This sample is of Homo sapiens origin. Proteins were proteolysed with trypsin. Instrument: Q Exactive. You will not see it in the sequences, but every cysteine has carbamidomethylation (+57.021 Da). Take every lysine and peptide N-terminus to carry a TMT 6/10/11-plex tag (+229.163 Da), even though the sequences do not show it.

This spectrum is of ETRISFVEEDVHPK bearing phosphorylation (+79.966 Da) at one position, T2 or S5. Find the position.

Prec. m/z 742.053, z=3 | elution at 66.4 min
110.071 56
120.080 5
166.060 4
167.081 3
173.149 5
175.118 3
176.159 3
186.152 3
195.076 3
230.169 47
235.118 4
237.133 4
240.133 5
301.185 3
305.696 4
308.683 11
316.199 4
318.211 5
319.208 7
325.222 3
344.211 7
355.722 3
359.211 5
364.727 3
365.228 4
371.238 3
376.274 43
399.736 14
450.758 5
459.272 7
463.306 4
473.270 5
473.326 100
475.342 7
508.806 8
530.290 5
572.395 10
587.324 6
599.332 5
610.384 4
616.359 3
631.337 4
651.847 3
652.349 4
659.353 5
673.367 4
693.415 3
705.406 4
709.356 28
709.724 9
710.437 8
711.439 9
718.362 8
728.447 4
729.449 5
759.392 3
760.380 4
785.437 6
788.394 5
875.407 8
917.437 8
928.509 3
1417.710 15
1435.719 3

The modification resides on S5; written in full, ETRIS[Phospho]FVEEDVHPK. b(3)(2+) at 308.683, b(4)(2+) at 365.228 and b(4) at 729.449: consistent with S5, not with T2.

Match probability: 0.99
Marked peaks:
m/z 376.274: y(1)
m/z 473.326: y(2)
m/z 610.384: y(3)
m/z 305.696: y(3)(2+)
m/z 359.211: b(1)
m/z 616.359: b(3)
m/z 308.683: b(3)(2+)
m/z 729.449: b(4)
m/z 365.228: b(4)(2+)
m/z 599.332: b(3)-17
m/z 711.439: b(4)-18
m/z 399.736: b(5)-98(2+)
m/z 473.270: b(6)-98(2+)
m/z 587.324: b(8)-98(2+)
m/z 651.847: b(9)-98(2+)
m/z 1417.710: b(10)-98
m/z 709.356: b(10)-98(2+)
m/z 235.118: HP internal
m/z 237.133: VH internal
m/z 371.238: TRI internal
m/z 110.071: imm H
m/z 120.080: imm F
m/z 230.169: whole tag
m/z 652.349: b(9)-98(2+) iso1